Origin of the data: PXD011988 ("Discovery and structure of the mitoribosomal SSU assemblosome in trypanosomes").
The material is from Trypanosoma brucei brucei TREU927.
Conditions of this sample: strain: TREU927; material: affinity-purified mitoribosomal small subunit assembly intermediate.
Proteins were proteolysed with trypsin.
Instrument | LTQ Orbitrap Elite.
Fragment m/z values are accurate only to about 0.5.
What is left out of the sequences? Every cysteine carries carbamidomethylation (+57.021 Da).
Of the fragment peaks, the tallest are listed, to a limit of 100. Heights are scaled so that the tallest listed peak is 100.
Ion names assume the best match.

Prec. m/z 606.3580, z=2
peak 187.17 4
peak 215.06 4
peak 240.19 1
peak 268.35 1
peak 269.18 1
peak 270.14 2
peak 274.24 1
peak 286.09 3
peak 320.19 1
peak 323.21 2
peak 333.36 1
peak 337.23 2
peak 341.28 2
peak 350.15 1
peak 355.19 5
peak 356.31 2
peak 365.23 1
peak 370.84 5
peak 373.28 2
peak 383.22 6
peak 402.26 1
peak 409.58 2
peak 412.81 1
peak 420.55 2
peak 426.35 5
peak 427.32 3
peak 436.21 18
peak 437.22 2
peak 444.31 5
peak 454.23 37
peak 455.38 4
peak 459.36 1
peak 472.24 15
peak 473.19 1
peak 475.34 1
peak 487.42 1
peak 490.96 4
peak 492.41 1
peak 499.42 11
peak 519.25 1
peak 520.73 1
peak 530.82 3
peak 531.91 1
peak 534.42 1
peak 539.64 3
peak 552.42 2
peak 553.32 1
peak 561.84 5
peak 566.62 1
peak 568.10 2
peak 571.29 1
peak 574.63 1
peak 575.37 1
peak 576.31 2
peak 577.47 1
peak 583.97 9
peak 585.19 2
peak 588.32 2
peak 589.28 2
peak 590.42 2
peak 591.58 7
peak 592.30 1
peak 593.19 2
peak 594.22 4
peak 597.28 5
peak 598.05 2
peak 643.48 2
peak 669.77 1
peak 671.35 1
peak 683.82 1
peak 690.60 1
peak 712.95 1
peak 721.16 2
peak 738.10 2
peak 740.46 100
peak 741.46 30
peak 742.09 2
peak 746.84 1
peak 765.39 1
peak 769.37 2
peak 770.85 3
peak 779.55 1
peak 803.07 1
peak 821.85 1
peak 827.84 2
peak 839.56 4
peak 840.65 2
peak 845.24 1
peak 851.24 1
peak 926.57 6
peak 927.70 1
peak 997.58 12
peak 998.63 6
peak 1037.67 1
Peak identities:
187.17 a2
215.06 b2
286.09 b3
355.19 b4-18
370.84 y6^2
373.28 b4
444.31 a5
454.23 b5-18
455.38 b5-18 iso1
472.24 b5
473.19 b5 iso1
499.42 y9^2
740.46 y6
741.46 y6 iso1
839.56 y7
840.65 y7 iso1
926.57 y8
927.70 y8 iso1
997.58 y9
998.63 y9 iso1
Putative peptide: TIASVPLQQVR
Est. probability: 99%
Other possibilities: none
Elemental formula: C53H94N16O16; Mass error: -1.6 ppm; Backbone bonds with an ion: 4 of 10; Protein: RNA-editing substrate-binding complex 6 protein domain-containing protein (Tb10.6k15.0310, Q389X9); Observed mass: 1210.701 Da; Order not shown by the fragments: T1-I2, P6-R11